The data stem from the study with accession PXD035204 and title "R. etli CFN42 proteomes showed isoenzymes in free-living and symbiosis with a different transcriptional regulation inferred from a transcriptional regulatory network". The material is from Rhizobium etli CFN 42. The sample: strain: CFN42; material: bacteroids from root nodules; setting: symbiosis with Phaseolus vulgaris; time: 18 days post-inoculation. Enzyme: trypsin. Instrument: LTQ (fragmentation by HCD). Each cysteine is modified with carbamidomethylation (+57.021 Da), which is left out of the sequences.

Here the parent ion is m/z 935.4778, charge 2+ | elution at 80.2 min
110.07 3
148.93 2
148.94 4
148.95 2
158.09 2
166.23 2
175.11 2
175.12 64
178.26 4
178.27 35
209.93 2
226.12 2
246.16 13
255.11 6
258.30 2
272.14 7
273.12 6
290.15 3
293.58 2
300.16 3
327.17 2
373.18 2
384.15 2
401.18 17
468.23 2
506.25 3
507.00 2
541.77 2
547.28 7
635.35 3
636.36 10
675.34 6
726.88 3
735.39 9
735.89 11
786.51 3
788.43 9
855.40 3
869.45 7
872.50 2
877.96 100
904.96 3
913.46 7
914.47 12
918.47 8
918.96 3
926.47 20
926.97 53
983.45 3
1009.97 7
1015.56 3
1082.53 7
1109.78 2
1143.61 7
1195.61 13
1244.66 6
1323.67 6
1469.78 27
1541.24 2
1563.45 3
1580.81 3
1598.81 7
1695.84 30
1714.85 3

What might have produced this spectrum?
DREPQTQQVIQSAVDR
Match confidence: very high, 99%

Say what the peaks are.
158.09 -> y1-NH3 | 175.12 -> y1 | 226.12 -> internal-PQ | 255.11 -> b2-NH3 | 272.14 -> b2 | 273.12 -> y2-NH3 | 290.15 -> y2 | 327.17 -> internal-PQT | 373.18 -> a3 | 384.15 -> b3-NH3 | 401.18 -> b3 | 541.77 -> b9++ | 547.28 -> y5 | 675.34 -> y6 | 726.88 -> y13-NH3++ | 735.39 -> y13++ | 735.89 -> y13++ iso1 | 788.43 -> y7 | 855.40 -> b7 | 869.45 -> y15-NH3++ | 877.96 -> y15++ | 926.47 -> precursor-H2O++ | 926.97 -> precursor-NH3++ | 983.45 -> b8 | 1015.56 -> y9 | 1082.53 -> b9 | 1143.61 -> y10 | 1195.61 -> b10 | 1244.66 -> y11 | 1323.67 -> b11 | 1469.78 -> y13 | 1580.81 -> b14 | 1598.81 -> y14 | 1695.84 -> b15

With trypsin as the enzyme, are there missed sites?
1 altogether: after R2.

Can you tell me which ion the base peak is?
The m/z 877.96 peak is y15++, meaning the last 15 residues (REPQTQQVIQSAVDR), charge 2+.

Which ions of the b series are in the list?
b2, b3, b7, b8, b9, b10, b11, b14 and b15.